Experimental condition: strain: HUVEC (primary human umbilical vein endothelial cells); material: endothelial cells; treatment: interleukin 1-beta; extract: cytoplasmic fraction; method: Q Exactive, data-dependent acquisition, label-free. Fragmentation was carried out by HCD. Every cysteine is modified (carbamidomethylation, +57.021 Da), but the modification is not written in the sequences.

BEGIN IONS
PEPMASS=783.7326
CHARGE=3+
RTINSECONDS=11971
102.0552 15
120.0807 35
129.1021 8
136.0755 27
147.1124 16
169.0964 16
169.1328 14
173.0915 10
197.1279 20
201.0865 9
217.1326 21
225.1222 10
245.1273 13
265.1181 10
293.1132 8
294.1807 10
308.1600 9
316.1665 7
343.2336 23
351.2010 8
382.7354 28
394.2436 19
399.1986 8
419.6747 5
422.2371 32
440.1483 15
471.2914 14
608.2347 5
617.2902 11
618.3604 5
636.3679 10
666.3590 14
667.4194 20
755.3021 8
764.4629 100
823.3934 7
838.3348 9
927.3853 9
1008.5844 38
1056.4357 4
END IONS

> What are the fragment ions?
102.0552: immonium E | 120.0807: immonium F | 129.1021: y(1)-H2O | 136.0755: immonium Y | 147.1124: y(1) | 169.0964: internal PA | 169.1328: internal PV-CO | 173.0915: internal TA | 197.1279: internal PV | 201.0865: internal AE | 217.1326: internal PF-CO | 245.1273: internal PF | 265.1181: a(2) | 293.1132: b(2) | 294.1807: internal PPV | 316.1665: internal PAF | 343.2336: y(3) | 351.2010: internal PPVG | 382.7354: y(8)++ | 422.2371: internal PPVGA | 440.1483: b(3) | 471.2914: y(5) | 608.2347: b(5) | 617.2902: internal PAFTAE | 667.4194: y(7) | 755.3021: b(6) | 764.4629: y(8) | 838.3348: b(7)-H2O | 927.3853: b(8) | 1008.5844: y(10) | 1056.4357: b(9)

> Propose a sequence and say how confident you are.
YEM[Oxidation]PAFTAELTAPFPPVGAPVK 0.99

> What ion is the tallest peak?
At m/z 764.4629 the ion is y(8), which denotes the last 8 residues (PPVGAPVK), charge 1+.